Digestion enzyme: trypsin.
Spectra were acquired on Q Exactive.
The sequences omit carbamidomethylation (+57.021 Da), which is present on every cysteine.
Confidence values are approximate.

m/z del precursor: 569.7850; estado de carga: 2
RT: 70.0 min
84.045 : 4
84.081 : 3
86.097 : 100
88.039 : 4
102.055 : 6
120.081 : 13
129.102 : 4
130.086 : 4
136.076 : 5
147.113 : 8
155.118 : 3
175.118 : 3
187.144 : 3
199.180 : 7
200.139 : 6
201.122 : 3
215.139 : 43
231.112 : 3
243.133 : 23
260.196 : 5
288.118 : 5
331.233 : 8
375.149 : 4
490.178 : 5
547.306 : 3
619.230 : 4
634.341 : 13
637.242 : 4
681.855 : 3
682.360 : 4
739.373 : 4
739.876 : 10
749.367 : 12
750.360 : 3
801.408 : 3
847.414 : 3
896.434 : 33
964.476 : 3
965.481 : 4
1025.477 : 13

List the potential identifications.
IEFDSSEAIK
Match confidence: 99%
Other candidates: none found

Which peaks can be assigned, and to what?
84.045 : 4 [imm(E-H2O)]
84.081 : 3 [imm(K-NH3)]
86.097 : 100 [imm(L/I)]
88.039 : 4 [imm(D)]
102.055 : 6 [imm(E)]
120.081 : 13 [imm(F)]
129.102 : 4 [y1-H2O+]
130.086 : 4 [y1-NH3+]
136.076 : 5 [n/a]
147.113 : 8 [y1+]
155.118 : 3 [n/a]
175.118 : 3 [n/a]
187.144 : 3 [n/a]
199.180 : 7 [n/a]
200.139 : 6 [n/a]
201.122 : 3 [n/a]
215.139 : 43 [a2+]
231.112 : 3 [n/a]
243.133 : 23 [b2+]
260.196 : 5 [y2+]
288.118 : 5 [internal SEA]
331.233 : 8 [y3+]
375.149 : 4 [internal SSEA]
490.178 : 5 [n/a]
547.306 : 3 [y5+]
619.230 : 4 [n/a]
634.341 : 13 [y6+]
637.242 : 4 [n/a]
681.855 : 3 [n/a]
682.360 : 4 [n/a]
739.373 : 4 [n/a]
739.876 : 10 [n/a]
749.367 : 12 [y7+]
750.360 : 3 [n/a]
801.408 : 3 [n/a]
847.414 : 3 [n/a]
896.434 : 33 [y8+]
964.476 : 3 [n/a]
965.481 : 4 [n/a]
1025.477 : 13 [y9+]

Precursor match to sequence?
Referenced to the computed m/z of 569.7850, the error is +0.1 ppm.

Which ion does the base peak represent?
The identity of the m/z 86.097 peak is imm(L/I): the immonium ion of leucine or isoleucine.

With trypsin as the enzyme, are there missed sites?
None were missed.

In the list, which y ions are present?
y1, y2, y3, y5, y6, y7, y8 and y9.